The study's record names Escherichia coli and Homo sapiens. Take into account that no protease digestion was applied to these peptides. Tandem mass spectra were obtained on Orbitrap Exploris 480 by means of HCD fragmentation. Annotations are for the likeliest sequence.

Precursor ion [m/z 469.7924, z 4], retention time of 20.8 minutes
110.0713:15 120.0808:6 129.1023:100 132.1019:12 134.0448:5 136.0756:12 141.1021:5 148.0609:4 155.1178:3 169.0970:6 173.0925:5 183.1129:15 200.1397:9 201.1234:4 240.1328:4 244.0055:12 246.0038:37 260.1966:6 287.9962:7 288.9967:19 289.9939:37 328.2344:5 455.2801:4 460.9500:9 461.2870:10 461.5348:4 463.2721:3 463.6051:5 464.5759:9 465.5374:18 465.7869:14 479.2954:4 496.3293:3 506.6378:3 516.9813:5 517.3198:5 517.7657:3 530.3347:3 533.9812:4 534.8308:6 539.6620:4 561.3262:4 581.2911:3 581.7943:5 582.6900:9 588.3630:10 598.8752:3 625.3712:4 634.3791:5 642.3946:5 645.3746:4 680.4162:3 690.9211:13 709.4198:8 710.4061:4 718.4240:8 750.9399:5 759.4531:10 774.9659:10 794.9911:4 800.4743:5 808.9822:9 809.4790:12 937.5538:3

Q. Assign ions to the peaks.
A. 132.10 [y1], 260.20 [y2], 534.83 [y10++], 598.88 [y11++], 642.39 [y12++], 690.92 [y13++], 460.95 [y13+++], 774.97 [y15++], 516.98 [y15+++], 200.14 [b2], 328.23 [b3], 496.33 [b5], 680.42 [b7], 455.28 [b9++], 759.45 [b15++], 506.64 [b15+++], 808.98 [b16++], 539.66 [b16+++], 183.11 [b2-NH3], 479.30 [b5-NH3], 750.94 [b15-NH3++], 800.47 [b16-NH3++], 465.54 [p-NH3++++], 461.29 [y13+++ M+1], 465.79 [p-NH3++++ M+1], 517.32 [y15+++ M+1], 809.48 [b16++ M+1]

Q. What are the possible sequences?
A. KAKPAPSKTQARPVGVKI - very strong